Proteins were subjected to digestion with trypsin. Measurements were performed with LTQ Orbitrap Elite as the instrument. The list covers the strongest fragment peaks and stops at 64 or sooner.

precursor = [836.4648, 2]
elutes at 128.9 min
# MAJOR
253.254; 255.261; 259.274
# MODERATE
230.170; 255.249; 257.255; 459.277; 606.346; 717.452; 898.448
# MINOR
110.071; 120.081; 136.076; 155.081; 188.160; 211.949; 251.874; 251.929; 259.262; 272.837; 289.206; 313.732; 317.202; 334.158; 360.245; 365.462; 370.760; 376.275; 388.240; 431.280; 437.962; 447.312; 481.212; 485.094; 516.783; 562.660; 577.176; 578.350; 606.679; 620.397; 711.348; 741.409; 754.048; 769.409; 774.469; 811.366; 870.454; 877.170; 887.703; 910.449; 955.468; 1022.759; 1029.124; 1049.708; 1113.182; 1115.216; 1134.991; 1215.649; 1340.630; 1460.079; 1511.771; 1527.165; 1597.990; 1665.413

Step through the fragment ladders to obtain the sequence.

At charge 2+, a precursor m/z of 836.4648 gives a neutral mass of 1670.915 Da.

y series (read from the C-terminus; start 19.018, water plus a proton):
y1 376.275: +357.257 = K(+229.16)
y3 620.397: +244.122 = possibly F + P, or L/I + M (order not shown)
y4 717.452: +97.055 = P
y5 774.469: +57.017 = G
The whole peptide (MH+) lies 897.45 above the last y ion, matching an open gap

Stepping through the b ions from the N-terminus, beginning from a proton (1.007):
b1 317.202: +316.195 = S with the terminal +229.16
b2 388.240: +71.038 = A
b3 459.277: +71.037 = A
b4 606.346: +147.069 = F
b5 769.409: +163.063 = Y
b6 898.448: +129.039 = E
b7 955.468: +57.020 = G

The steps fix (tmt)-SAAFYEGP{244.122}K(tmt), where a mass stands for residues that they leave open.

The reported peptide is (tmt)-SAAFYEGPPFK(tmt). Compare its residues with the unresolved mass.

244.122 Da is PF, whose residues add up to 244.121.
Whole peptide: calculated 1670.907 Da, measured 1670.915.

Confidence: 99%
Fragment assignments:
- tag ion, 230.17
- b3, 459.28
- b4, 606.35
- y4, 717.45
- b6, 898.45
- imm(Y), 136.08
- b2, 388.24
- y1, 376.28
- b5, 769.41
- y3, 620.40
- b7, 955.47
- b1, 317.20
- y5, 774.47
- imm(F), 120.08
- a2, 360.25
- a1, 289.21
- a3, 431.28
- a6, 870.45
- a5, 741.41
- a4, 578.35